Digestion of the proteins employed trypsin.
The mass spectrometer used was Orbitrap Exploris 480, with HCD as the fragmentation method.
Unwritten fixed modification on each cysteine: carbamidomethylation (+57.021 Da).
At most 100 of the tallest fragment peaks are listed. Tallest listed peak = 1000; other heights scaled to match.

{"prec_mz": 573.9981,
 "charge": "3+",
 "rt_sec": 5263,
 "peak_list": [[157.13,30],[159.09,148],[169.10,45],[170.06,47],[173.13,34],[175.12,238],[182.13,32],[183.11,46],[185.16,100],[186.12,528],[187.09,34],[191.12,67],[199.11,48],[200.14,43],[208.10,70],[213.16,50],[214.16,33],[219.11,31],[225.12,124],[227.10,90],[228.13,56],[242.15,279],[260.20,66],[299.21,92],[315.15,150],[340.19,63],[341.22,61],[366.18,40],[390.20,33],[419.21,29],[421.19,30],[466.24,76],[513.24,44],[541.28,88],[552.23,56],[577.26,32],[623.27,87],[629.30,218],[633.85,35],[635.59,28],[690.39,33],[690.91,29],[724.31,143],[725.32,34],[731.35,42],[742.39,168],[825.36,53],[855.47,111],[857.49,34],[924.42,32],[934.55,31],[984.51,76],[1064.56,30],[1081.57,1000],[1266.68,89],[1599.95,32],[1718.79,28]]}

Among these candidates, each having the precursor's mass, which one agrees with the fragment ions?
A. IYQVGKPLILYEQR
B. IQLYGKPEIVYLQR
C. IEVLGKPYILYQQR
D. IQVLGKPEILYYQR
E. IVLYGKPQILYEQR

Answer D: IQVLGKPEILYYQR.

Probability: 99%
Fragment annotation: 175.12 -> y(1), 466.24 -> y(3), 629.30 -> y(4), 742.39 -> y(5), 855.47 -> y(6), 984.51 -> y(7), 1081.57 -> y(8), 541.28 -> y(8)++, 1266.68 -> y(10), 633.85 -> y(10)++, 690.39 -> y(11)++, 242.15 -> b(2), 341.22 -> b(3), 1064.56 -> y(8)-NH3, 225.12 -> b(2)-NH3, 214.16 -> a(2), 185.16 -> int VL-CO, 186.12 -> int GK, 199.11 -> int PE-CO, 200.14 -> int QV-CO, 213.16 -> int VL, 227.10 -> int PE, 228.13 -> int QV, 299.21 -> int LGK, 340.19 -> int PEI
Probable second peptide in the scan: AFKDWM[Oxidation]VTTAMMDR/3 at m/z 573.60, with 219.11 -> b(2), 421.19 -> y(3), 552.23 -> y(4), 623.27 -> y(5), 724.31 -> y(6), 825.36 -> y(7), 924.42 -> y(8)